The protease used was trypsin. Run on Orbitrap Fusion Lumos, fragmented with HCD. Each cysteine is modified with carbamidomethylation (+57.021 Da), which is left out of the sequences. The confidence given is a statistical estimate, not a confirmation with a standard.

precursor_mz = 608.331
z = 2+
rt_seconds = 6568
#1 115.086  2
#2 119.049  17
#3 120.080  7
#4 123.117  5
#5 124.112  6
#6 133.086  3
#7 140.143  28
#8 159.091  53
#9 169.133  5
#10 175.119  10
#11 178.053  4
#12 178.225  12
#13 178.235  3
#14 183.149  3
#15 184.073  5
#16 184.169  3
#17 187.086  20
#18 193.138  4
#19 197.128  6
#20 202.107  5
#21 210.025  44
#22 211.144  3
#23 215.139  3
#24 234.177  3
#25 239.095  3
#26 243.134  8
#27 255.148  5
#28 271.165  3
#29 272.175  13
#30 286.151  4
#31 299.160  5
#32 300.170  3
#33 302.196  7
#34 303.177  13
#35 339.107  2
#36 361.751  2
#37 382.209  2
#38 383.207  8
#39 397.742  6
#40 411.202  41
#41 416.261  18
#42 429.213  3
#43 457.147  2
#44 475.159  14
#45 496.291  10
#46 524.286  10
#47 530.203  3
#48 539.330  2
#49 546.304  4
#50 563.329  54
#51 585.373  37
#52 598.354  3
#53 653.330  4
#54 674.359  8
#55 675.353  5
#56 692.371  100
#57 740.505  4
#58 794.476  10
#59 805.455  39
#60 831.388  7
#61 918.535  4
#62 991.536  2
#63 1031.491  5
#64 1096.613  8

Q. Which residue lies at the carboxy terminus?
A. R, arginine.

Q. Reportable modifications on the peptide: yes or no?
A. Yes: cyclisation to pyroglutamate on the N-terminus.

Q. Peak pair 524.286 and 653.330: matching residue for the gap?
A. The spacing comes out at 129.044. That corresponds to glutamate (E), residue mass 129.043.

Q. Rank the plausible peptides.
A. [Gln->pyro-Glu]-QLWIEFLQR - high, 99%

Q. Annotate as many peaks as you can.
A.
175.119 y1
303.177 y2
416.261 y3
563.329 y4
692.371 y5
805.455 y6
991.536 y7
411.202 b3
524.286 b4
653.330 b5
286.151 y2-NH3
546.304 y4-NH3
674.359 y5-H2O
197.128 a2
383.207 a3
496.291 a4
215.139 int. IE-CO
243.134 int. IE
272.175 int. LW-CO
300.170 int. LW
429.213 int. WIE
120.080 immonium F
159.091 immonium W

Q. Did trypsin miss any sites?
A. No missed sites.

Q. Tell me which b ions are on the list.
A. b3, b4 and b5.

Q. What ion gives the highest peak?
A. The identity of the m/z 692.371 peak is y5: the last 5 residues (EFLQR), charge 1+.

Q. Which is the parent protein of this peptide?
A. Collagen alpha-4(VI) chain (CGI_10009194, K1PTA3, Magallana gigas), residues 1759 to 1767; the same sequence is also encoded elsewhere (other genes: 1).